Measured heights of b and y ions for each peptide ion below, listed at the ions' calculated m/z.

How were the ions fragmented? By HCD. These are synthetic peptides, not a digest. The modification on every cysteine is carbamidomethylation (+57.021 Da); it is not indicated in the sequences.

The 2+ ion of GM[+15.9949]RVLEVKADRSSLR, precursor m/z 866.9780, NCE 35
1) Mz 175.119 abundance 26 ann y1+
2) Mz 288.203 abundance 6 ann y2+
3) Mz 361.165 abundance 9 ann b3+
4) Mz 375.235 abundance 9 ann y3+
5) Mz 462.267 abundance 41 ann y4+
6) Mz 618.368 abundance 100 ann y5+
7) Mz 686.899 abundance 8 ann y12++
8) Mz 764.950 abundance 7 ann y13++
9) Mz 779.922 abundance 30 ann b14++
10) Mz 804.432 abundance 6 ann y7+
11) Mz 1115.588 abundance 25 ann b10+
12) Mz 1372.791 abundance 7 ann y12+

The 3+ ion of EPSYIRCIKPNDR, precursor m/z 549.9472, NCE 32
1) Mz 175.119 abundance 20 ann y1+
2) Mz 227.103 abundance 1 ann b2+
3) Mz 251.124 abundance 10 ann y4++
4) Mz 290.146 abundance 1 ann y2+
5) Mz 315.172 abundance 4 ann y5++
6) Mz 404.189 abundance 4 ann y3+
7) Mz 451.729 abundance 1 ann y7++
8) Mz 501.242 abundance 100 ann y4+
9) Mz 529.780 abundance 12 ann y8++
10) Mz 586.322 abundance 16 ann y9++
11) Mz 629.337 abundance 14 ann y5+
12) Mz 667.854 abundance 8 ann y10++
13) Mz 711.370 abundance 35 ann y11++
14) Mz 737.361 abundance 2 ann b12++
15) Mz 759.896 abundance 5 ann y12++
16) Mz 902.451 abundance 2 ann y7+
17) Mz 1147.593 abundance 1 ann b9+

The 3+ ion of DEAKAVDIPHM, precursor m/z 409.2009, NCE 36
1) Mz 150.058 abundance 8 ann y1+
2) Mz 192.589 abundance 4 ann y3++
3) Mz 222.608 abundance 1 ann b4++
4) Mz 245.077 abundance 23 ann b2+
5) Mz 249.131 abundance 1 ann y4++
6) Mz 287.117 abundance 51 ann y2+
7) Mz 316.114 abundance 5 ann b3+
8) Mz 356.178 abundance 1 ann y6++
9) Mz 365.174 abundance 1 ann b7++
10) Mz 384.170 abundance 100 ann y3+
11) Mz 444.209 abundance 3 ann b4+
12) Mz 455.744 abundance 5 ann y8++
13) Mz 470.243 abundance 1 ann b9++
14) Mz 491.263 abundance 3 ann y9++
15) Mz 497.254 abundance 9 ann y4+
16) Mz 515.246 abundance 9 ann b5+
17) Mz 612.281 abundance 8 ann y5+
18) Mz 614.314 abundance 3 ann b6+
19) Mz 711.349 abundance 4 ann y6+
20) Mz 729.341 abundance 6 ann b7+
21) Mz 782.387 abundance 7 ann y7+
22) Mz 842.425 abundance 1 ann b8+

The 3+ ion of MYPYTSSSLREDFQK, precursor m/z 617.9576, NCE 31
1) Mz 147.113 abundance 10 ann y1+
2) Mz 275.171 abundance 3 ann y2+
3) Mz 295.111 abundance 12 ann b2+
4) Mz 422.240 abundance 9 ann y3+
5) Mz 511.767 abundance 1 ann y8++
6) Mz 537.267 abundance 2 ann y4+
7) Mz 555.283 abundance 3 ann y9++
8) Mz 598.799 abundance 8 ann y10++
9) Mz 649.323 abundance 45 ann y11++
10) Mz 666.309 abundance 1 ann y5+
11) Mz 730.854 abundance 37 ann y12++
12) Mz 779.381 abundance 100 ann y13++
13) Mz 789.351 abundance 1 ann b13++
14) Mz 822.410 abundance 2 ann y6+
15) Mz 853.380 abundance 1 ann b14++
16) Mz 860.912 abundance 5 ann y14++
17) Mz 935.495 abundance 1 ann y7+
18) Mz 1022.527 abundance 3 ann y8+
19) Mz 1109.559 abundance 3 ann y9+
20) Mz 1186.556 abundance 1 ann b10+
21) Mz 1196.591 abundance 5 ann y10+
22) Mz 1297.638 abundance 9 ann y11+
23) Mz 1315.599 abundance 1 ann b11+
24) Mz 1430.626 abundance 1 ann b12+
25) Mz 1460.702 abundance 2 ann y12+

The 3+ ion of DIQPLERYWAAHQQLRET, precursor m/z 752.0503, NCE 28
1) Mz 120.066 abundance 4 ann y1+
2) Mz 229.118 abundance 23 ann b2+
3) Mz 357.177 abundance 12 ann b3+
4) Mz 456.238 abundance 17 ann y7++
5) Mz 508.264 abundance 8 ann b8++
6) Mz 636.822 abundance 4 ann b10++
7) Mz 646.352 abundance 7 ann y5+
8) Mz 672.341 abundance 4 ann b11++
9) Mz 740.870 abundance 5 ann b12++
10) Mz 774.410 abundance 13 ann y6+
11) Mz 911.469 abundance 6 ann y7+
12) Mz 949.487 abundance 100 ann y15++
13) Mz 1013.516 abundance 15 ann y16++
14) Mz 1015.521 abundance 10 ann b8+
15) Mz 1272.637 abundance 4 ann b10+
16) Mz 1343.674 abundance 5 ann b11+

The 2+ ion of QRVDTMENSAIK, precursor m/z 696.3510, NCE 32
1) Mz 147.113 abundance 79 ann y1+
2) Mz 260.197 abundance 52 ann y2+
3) Mz 285.167 abundance 10 ann b2+
4) Mz 331.234 abundance 14 ann y3+
5) Mz 366.179 abundance 2 ann b6++
6) Mz 384.235 abundance 3 ann b3+
7) Mz 418.266 abundance 11 ann y4+
8) Mz 430.700 abundance 13 ann b7++
9) Mz 487.722 abundance 31 ann b8++
10) Mz 499.262 abundance 33 ann b4+
11) Mz 531.238 abundance 47 ann b9++
12) Mz 532.309 abundance 13 ann y5+
13) Mz 566.756 abundance 7 ann b10++
14) Mz 600.310 abundance 11 ann b5+
15) Mz 623.298 abundance 1 ann b11++
16) Mz 632.322 abundance 4 ann y11++
17) Mz 661.352 abundance 7 ann y6+
18) Mz 731.350 abundance 24 ann b6+
19) Mz 792.392 abundance 5 ann y7+
20) Mz 860.393 abundance 43 ann b7+
21) Mz 893.440 abundance 15 ann y8+
22) Mz 974.436 abundance 18 ann b8+
23) Mz 1008.467 abundance 6 ann y9+
24) Mz 1061.468 abundance 19 ann b9+
25) Mz 1107.535 abundance 8 ann y10+
26) Mz 1132.505 abundance 100 ann b10+
27) Mz 1245.589 abundance 40 ann b11+
28) Mz 1263.636 abundance 4 ann y11+

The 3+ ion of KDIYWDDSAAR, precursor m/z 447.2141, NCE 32
1) Mz 175.119 abundance 100 ann y1+
2) Mz 244.129 abundance 24 ann b2+
3) Mz 246.156 abundance 20 ann y2+
4) Mz 317.193 abundance 29 ann y3+
5) Mz 357.213 abundance 20 ann b3+
6) Mz 404.225 abundance 64 ann y4+
7) Mz 519.252 abundance 48 ann y5+
8) Mz 520.277 abundance 43 ann b4+
9) Mz 634.279 abundance 44 ann y6+
10) Mz 706.356 abundance 6 ann b5+
11) Mz 821.383 abundance 4 ann b6+

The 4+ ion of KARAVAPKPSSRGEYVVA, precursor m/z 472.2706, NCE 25
1) Mz 189.123 abundance 7 ann y2+
2) Mz 299.195 abundance 1 ann b6++
3) Mz 347.722 abundance 1 ann b7++
4) Mz 411.769 abundance 2 ann b8++
5) Mz 460.295 abundance 1 ann b9++
6) Mz 479.276 abundance 1 ann b14+++
7) Mz 533.630 abundance 15 ann b15+++
8) Mz 566.653 abundance 100 ann b16+++
9) Mz 597.383 abundance 1 ann b6+
10) Mz 599.676 abundance 34 ann b17+++
11) Mz 718.410 abundance 1 ann b14++
12) Mz 799.942 abundance 4 ann b15++
13) Mz 822.531 abundance 1 ann b8+
14) Mz 849.476 abundance 7 ann b16++

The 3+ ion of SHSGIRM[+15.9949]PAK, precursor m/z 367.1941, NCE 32
1) Mz 147.113 abundance 37 ann y1+
2) Mz 218.150 abundance 5 ann y2+
3) Mz 225.098 abundance 100 ann b2+
4) Mz 312.130 abundance 8 ann b3+
5) Mz 315.203 abundance 6 ann y3+
6) Mz 319.672 abundance 33 ann b6++
7) Mz 393.190 abundance 27 ann b7++
8) Mz 394.726 abundance 3 ann y7++
9) Mz 438.242 abundance 15 ann y8++
10) Mz 441.716 abundance 4 ann b8++
11) Mz 482.236 abundance 3 ann b5+

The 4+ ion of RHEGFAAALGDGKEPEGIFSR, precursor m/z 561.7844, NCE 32
1) Mz 147.587 abundance 1 ann b2++
2) Mz 175.119 abundance 5 ann y1+
3) Mz 212.109 abundance 1 ann b3++
4) Mz 240.619 abundance 4 ann b4++
5) Mz 262.151 abundance 5 ann y2+
6) Mz 294.167 abundance 4 ann b2+
7) Mz 314.154 abundance 21 ann b5++
8) Mz 349.672 abundance 72 ann b6++
9) Mz 385.191 abundance 73 ann b7++
10) Mz 403.214 abundance 7 ann y7++
11) Mz 409.219 abundance 18 ann y3+
12) Mz 420.709 abundance 34 ann b8++
13) Mz 423.210 abundance 4 ann b3+
14) Mz 468.909 abundance 1 ann y13+++
15) Mz 477.251 abundance 3 ann b9++
16) Mz 480.231 abundance 10 ann b4+
17) Mz 505.762 abundance 1 ann b10++
18) Mz 522.303 abundance 3 ann y4+
19) Mz 531.783 abundance 4 ann y9++
20) Mz 560.293 abundance 19 ann y10++
21) Mz 563.275 abundance 1 ann b11++
22) Mz 579.325 abundance 20 ann y5+
23) Mz 617.807 abundance 11 ann y11++
24) Mz 627.300 abundance 22 ann b5+
25) Mz 646.318 abundance 70 ann y12++
26) Mz 698.337 abundance 29 ann b6+
27) Mz 702.859 abundance 34 ann y13++
28) Mz 708.367 abundance 5 ann y6+
29) Mz 720.355 abundance 4 ann b14++
30) Mz 738.378 abundance 21 ann y14++
31) Mz 769.374 abundance 29 ann b7+
32) Mz 773.897 abundance 9 ann y15++
33) Mz 805.420 abundance 100 ann y7+
34) Mz 809.415 abundance 3 ann y16++
35) Mz 840.411 abundance 49 ann b8+
36) Mz 861.913 abundance 1 ann b17++
37) Mz 911.460 abundance 1 ann y18++
38) Mz 918.455 abundance 1 ann b18++
39) Mz 934.463 abundance 28 ann y8+
40) Mz 953.495 abundance 1 ann b9+
41) Mz 1010.517 abundance 1 ann b10+
42) Mz 1062.558 abundance 1 ann y9+
43) Mz 1119.579 abundance 2 ann y10+
44) Mz 1182.565 abundance 1 ann b12+
45) Mz 1291.628 abundance 2 ann y12+

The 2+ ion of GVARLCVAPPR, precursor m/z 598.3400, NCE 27
1) Mz 157.097 abundance 8 ann b2+
2) Mz 175.119 abundance 35 ann y1+
3) Mz 369.224 abundance 60 ann y3+
4) Mz 384.235 abundance 18 ann b4+
5) Mz 440.262 abundance 24 ann y4+
6) Mz 462.758 abundance 11 ann b9++
7) Mz 520.295 abundance 9 ann y9++
8) Mz 539.330 abundance 11 ann y5+
9) Mz 699.361 abundance 25 ann y6+
10) Mz 756.419 abundance 15 ann b7+
11) Mz 812.445 abundance 37 ann y7+
12) Mz 827.456 abundance 100 ann b8+
13) Mz 1021.561 abundance 15 ann b10+
14) Mz 1039.583 abundance 11 ann y9+

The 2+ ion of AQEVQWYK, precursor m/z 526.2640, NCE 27
1) Mz 147.113 abundance 8 ann y1+
2) Mz 200.103 abundance 54 ann b2+
3) Mz 310.176 abundance 9 ann y2+
4) Mz 329.146 abundance 15 ann b3+
5) Mz 362.195 abundance 1 ann y5++
6) Mz 428.214 abundance 3 ann b4+
7) Mz 490.745 abundance 6 ann y7++
8) Mz 496.255 abundance 14 ann y3+
9) Mz 556.273 abundance 1 ann b5+
10) Mz 624.314 abundance 15 ann y4+
11) Mz 723.382 abundance 26 ann y5+
12) Mz 742.352 abundance 1 ann b6+
13) Mz 852.425 abundance 100 ann y6+
14) Mz 905.415 abundance 1 ann b7+
15) Mz 980.484 abundance 1 ann y7+

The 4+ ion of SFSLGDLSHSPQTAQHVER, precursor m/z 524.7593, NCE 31
1) Mz 175.119 abundance 13 ann y1+
2) Mz 235.108 abundance 72 ann b2+
3) Mz 270.648 abundance 12 ann y4++
4) Mz 304.162 abundance 7 ann y2+
5) Mz 322.140 abundance 17 ann b3+
6) Mz 334.677 abundance 3 ann y5++
7) Mz 355.853 abundance 2 ann y9+++
8) Mz 370.196 abundance 5 ann y6++
9) Mz 403.230 abundance 13 ann y3+
10) Mz 420.720 abundance 5 ann y7++
11) Mz 430.550 abundance 7 ann y11+++
12) Mz 459.560 abundance 8 ann y12+++
13) Mz 484.749 abundance 2 ann y8++
14) Mz 497.255 abundance 15 ann y13+++
15) Mz 533.275 abundance 26 ann y9++
16) Mz 535.597 abundance 8 ann y14+++
17) Mz 540.289 abundance 28 ann y4+
18) Mz 554.605 abundance 88 ann y15+++
19) Mz 576.791 abundance 27 ann y10++
20) Mz 592.299 abundance 45 ann y16+++
21) Mz 621.310 abundance 100 ann y17+++
22) Mz 645.321 abundance 19 ann y11++
23) Mz 668.347 abundance 20 ann y5+
24) Mz 670.333 abundance 2 ann y18+++
25) Mz 688.837 abundance 22 ann y12++
26) Mz 739.385 abundance 11 ann y6+
27) Mz 745.379 abundance 16 ann y13++
28) Mz 802.892 abundance 8 ann y14++
29) Mz 831.403 abundance 80 ann y15++
30) Mz 840.432 abundance 12 ann y7+
31) Mz 887.945 abundance 3 ann y16++
32) Mz 968.491 abundance 2 ann y8+
33) Mz 1065.544 abundance 18 ann y9+
34) Mz 1152.576 abundance 7 ann y10+

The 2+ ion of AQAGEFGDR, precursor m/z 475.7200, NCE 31
1) Mz 175.119 abundance 11 ann y1+
2) Mz 200.103 abundance 41 ann b2+
3) Mz 247.622 abundance 1 ann y4++
4) Mz 271.140 abundance 6 ann b3+
5) Mz 290.146 abundance 1 ann y2+
6) Mz 347.167 abundance 7 ann y3+
7) Mz 440.201 abundance 1 ann y8++
8) Mz 494.236 abundance 21 ann y4+
9) Mz 623.278 abundance 5 ann y5+
10) Mz 680.300 abundance 36 ann y6+
11) Mz 751.337 abundance 100 ann y7+
12) Mz 879.396 abundance 1 ann y8+